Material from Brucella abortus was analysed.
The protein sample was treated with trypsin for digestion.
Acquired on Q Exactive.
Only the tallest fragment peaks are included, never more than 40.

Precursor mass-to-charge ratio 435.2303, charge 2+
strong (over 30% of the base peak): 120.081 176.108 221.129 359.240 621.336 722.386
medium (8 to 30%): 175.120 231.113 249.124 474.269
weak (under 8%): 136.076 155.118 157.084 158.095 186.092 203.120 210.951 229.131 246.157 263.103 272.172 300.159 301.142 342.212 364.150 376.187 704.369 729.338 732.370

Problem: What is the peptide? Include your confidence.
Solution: FTFDLAR
How sure: high

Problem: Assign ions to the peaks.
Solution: 120.081 (imm(F)) | 621.336 (y_5) | 359.240 (y_3) | 221.129 (a_2) | 722.386 (y_6) | 474.269 (y_4) | 175.120 (y_1) | 249.124 (b_2) | 231.113 (b_2-H2O) | 246.157 (y_2) | 158.095 (y_1-NH3) | 376.187 (FDL internal) | 342.212 (y_3-NH3) | 263.103 (FD internal) | 229.131 (y_2-NH3) | 300.159 (DLA internal) | 704.369 (y_6-H2O) | 364.150 (TFD internal)

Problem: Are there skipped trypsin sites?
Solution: Count: 0.